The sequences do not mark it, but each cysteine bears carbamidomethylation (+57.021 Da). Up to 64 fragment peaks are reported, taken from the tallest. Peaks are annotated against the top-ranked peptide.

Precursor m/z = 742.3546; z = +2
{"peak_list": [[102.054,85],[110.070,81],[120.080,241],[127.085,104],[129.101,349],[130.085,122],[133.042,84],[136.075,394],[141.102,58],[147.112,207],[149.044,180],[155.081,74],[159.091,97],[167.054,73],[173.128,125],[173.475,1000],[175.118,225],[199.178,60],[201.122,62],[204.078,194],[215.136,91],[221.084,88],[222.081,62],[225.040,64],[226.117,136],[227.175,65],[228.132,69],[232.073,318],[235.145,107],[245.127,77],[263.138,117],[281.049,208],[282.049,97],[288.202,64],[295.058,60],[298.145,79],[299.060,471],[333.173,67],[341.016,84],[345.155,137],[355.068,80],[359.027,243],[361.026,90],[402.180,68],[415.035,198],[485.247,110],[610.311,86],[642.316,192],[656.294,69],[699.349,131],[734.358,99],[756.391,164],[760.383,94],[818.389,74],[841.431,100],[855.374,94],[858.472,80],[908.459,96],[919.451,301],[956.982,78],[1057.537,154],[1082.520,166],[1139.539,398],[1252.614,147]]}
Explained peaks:
y1: 175.118
y7: 756.391
y8: 919.451
y9: 1082.520
y10: 1139.539
y11: 1252.614
b2: 232.073
b3: 345.155
b4: 402.180
a1: 133.042
a2: 204.078
E immonium: 102.054
Y immonium: 136.075
Peptide call: CALGYYGNPLAER
Confidence in the match: 0.99
Formula: C65H98N18O20S
Monoisotopic mass: 1482.6925 Da
Precursor error: +1.4 ppm
Share of listed intensity explained: 28%
Protein match: Laminin subunit alpha-3 (H4Q32_000434, A0ABQ8LKR2)
Protein positions: 109-121
Neutral mass: 1482.695 Da
Residues whose order the peaks leave open: C1-A2, G7-E12

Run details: organism=Labeo rohita. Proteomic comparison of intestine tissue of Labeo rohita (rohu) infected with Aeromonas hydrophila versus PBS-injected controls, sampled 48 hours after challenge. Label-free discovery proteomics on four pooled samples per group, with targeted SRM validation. Sample conditions: material: intestine tissue; treatment: vehicle (PBS injection); time: 48 hours post infection. The peptides come from proteins digested with trypsin. The spectra come from Orbitrap Fusion, and fragmentation was by HCD.